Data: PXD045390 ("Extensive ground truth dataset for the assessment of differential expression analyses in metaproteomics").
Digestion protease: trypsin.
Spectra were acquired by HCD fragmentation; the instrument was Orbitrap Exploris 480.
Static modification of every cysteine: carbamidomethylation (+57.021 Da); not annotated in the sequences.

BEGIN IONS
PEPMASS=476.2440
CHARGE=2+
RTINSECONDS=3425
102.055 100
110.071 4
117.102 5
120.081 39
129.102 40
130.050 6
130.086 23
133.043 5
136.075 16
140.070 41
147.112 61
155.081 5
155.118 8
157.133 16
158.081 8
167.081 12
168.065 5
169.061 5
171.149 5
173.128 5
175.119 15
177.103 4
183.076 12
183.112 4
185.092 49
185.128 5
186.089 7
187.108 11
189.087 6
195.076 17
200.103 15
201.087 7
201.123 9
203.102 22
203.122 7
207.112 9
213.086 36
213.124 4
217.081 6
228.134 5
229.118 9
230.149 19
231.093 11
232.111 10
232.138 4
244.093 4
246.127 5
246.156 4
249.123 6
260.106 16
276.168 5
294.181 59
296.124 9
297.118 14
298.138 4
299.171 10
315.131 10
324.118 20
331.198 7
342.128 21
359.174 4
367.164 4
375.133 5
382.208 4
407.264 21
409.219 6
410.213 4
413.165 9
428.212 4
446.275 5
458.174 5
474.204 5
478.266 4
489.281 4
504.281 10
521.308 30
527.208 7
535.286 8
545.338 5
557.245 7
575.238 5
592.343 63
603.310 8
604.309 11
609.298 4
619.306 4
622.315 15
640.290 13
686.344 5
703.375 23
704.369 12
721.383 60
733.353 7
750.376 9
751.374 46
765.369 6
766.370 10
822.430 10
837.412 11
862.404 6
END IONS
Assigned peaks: 102.055 is a1 | 120.081 is Imm-F | 129.102 is y1-H2O | 130.086 is y1-NH3 | 147.112 is y1 | 183.076 is EA-H2O internal | 186.089 is AN internal | 201.087 is EA internal | 203.102 is a2 | 213.086 is b2-H2O | 228.134 is NL internal | 231.093 is b2 | 276.168 is y2-H2O | 294.181 is y2 | 297.118 is EAN-H2O internal | 299.171 is ANL internal | 315.131 is EAN internal | 342.128 is b3-H2O | 407.264 is y3 | 413.165 is b4-H2O | 428.212 is EANL internal | 504.281 is y4-NH3 | 521.308 is y4 | 527.208 is b5-H2O | 592.343 is y5 | 640.290 is b6-H2O | 703.375 is y6-H2O | 721.383 is y6 | 822.430 is y7
Likeliest peptide: ETEANLFK
Certainty: 0.99
Other candidates: none found
Elemental formula: C42H66N10O15; Matched intensity: 53%; Bonds covered: 7 of 7; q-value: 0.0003